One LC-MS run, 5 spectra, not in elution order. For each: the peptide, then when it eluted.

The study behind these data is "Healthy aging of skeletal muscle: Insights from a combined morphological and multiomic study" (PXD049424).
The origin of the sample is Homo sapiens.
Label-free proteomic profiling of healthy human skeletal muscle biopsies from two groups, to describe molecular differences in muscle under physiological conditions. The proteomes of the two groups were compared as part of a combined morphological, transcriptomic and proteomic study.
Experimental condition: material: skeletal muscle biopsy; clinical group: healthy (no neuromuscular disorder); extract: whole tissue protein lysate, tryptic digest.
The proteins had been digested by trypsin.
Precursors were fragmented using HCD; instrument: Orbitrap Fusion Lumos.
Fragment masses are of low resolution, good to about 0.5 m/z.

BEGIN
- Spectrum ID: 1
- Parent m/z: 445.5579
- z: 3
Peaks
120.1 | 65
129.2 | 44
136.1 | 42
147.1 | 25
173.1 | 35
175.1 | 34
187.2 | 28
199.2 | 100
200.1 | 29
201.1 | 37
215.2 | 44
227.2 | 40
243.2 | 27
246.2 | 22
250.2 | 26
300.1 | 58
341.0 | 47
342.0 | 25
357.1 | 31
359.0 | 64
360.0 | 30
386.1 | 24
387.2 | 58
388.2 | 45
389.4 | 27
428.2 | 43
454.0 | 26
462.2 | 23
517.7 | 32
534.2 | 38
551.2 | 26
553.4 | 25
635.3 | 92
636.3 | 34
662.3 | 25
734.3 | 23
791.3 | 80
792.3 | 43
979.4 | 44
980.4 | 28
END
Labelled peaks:
mz,ion
147.1,y1
250.2,y2
387.2,y3
534.2,y4
635.3,y5
734.3,y6
791.3,y7
462.2,y8^2
979.4,y9
227.2,b2
199.2,a2
120.1,imm F
636.3,y5 iso1
792.3,y7 iso1
980.4,y9 iso1
ID: ILEGMGVTFHCK - high, 99%
Eluted at 42.4 min

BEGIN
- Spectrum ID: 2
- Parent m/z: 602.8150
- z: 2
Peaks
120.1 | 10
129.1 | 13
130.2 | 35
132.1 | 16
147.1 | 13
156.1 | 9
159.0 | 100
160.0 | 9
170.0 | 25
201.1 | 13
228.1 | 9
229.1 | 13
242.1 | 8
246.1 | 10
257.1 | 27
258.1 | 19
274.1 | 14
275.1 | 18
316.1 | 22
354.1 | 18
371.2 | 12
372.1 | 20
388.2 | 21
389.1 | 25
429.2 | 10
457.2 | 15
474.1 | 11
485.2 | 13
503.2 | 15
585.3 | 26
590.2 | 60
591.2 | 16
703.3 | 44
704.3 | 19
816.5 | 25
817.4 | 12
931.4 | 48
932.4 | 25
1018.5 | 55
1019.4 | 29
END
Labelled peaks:
mz,ion
147.1,y1
275.1,y2
388.2,y3
503.2,y4
590.2,y5
703.3,y6
816.5,y7
931.4,y8
1018.5,y9
274.1,b2
389.1,b3
257.1,y2-H2O
485.2,y4-H2O
372.1,b3-NH3
246.1,a2
474.1,a4
371.2,y3-NH3 or b3-H2O
591.2,y5 iso1
704.3,y6 iso1
932.4,y8 iso1
1019.4,y9 iso1
ID: WSDLLSDLQK - high, 99%
Eluted at 78.1 min

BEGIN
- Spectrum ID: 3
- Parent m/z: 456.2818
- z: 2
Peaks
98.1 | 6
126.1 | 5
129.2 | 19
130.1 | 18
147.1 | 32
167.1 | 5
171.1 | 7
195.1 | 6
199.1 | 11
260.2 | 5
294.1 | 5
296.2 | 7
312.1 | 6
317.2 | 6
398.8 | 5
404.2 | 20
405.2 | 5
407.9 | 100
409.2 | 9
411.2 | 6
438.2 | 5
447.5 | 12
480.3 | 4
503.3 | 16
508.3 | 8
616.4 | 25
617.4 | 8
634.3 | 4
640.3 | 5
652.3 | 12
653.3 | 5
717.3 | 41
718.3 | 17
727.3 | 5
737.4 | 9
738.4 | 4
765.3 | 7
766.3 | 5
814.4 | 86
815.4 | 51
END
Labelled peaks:
mz,ion
147.1,y1
260.2,y2
317.2,y3
404.2,y4
503.3,y5
616.4,y6
717.3,y7
814.4,y8
407.9,y8^2
195.1,b2
296.2,b3
409.2,b4
508.3,b5
652.3,b7
765.3,b8
129.2,y1-H2O
634.3,b7-H2O
167.1,a2
480.3,a5
737.4,a8
447.5,precursor-H2O^2
405.2,y4 iso1
617.4,y6 iso1
653.3,b7 iso1
718.3,y7 iso1
766.3,b8 iso1
815.4,y8 iso1
ID: PPTLVSGLK - high, 99%
Eluted at 81.8 min

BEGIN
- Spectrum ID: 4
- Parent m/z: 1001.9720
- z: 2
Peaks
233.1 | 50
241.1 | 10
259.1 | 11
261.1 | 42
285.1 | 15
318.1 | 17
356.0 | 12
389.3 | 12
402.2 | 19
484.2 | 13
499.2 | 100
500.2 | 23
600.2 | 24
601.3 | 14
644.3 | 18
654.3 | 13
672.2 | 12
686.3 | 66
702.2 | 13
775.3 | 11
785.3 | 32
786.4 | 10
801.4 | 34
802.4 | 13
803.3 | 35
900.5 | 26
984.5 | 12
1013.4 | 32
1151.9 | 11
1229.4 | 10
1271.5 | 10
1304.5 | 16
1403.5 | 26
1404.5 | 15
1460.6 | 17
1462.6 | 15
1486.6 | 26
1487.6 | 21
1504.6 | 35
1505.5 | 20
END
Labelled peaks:
mz,ion
402.2,y3
499.2,y4
600.2,y5
285.1,b2
356.0,b3
484.2,b5
672.2,b7
803.3,b8
900.5,b9
1013.4,b10
1304.5,b13
1403.5,b14
1504.6,b15
801.4,b16^2
654.3,b7-H2O
785.3,b8-H2O
1486.6,b15-H2O
644.3,a7
775.3,a8
500.2,y4 iso1
786.4,b8-H2O iso1
1404.5,b14 iso1
1487.6,b15-H2O iso1
1505.5,b15 iso1
ID: FHAGASTMPLSFGVTPYGY - high, 99%
Eluted at 76.3 min

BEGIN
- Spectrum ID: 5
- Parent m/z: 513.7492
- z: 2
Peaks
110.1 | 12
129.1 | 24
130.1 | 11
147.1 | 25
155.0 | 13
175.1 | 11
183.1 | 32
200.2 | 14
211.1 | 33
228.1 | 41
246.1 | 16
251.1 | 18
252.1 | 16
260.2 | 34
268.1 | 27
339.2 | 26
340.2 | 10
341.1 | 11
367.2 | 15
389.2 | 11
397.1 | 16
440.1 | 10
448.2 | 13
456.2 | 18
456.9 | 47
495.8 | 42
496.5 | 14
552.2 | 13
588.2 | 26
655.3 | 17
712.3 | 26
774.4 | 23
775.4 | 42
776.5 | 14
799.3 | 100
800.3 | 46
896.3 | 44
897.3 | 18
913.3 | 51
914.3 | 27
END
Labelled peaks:
mz,ion
147.1,y1
260.2,y2
389.2,y3
552.2,y4
655.3,y5
712.3,y6
799.3,y7
913.3,y8
228.1,b2
129.1,y1-H2O
896.3,y8-NH3
211.1,b2-NH3
200.2,a2
800.3,y7 iso1
897.3,y8-NH3 iso1
914.3,y8 iso1
ID: LNSGCYELK - high, 99%
Eluted at 22.5 min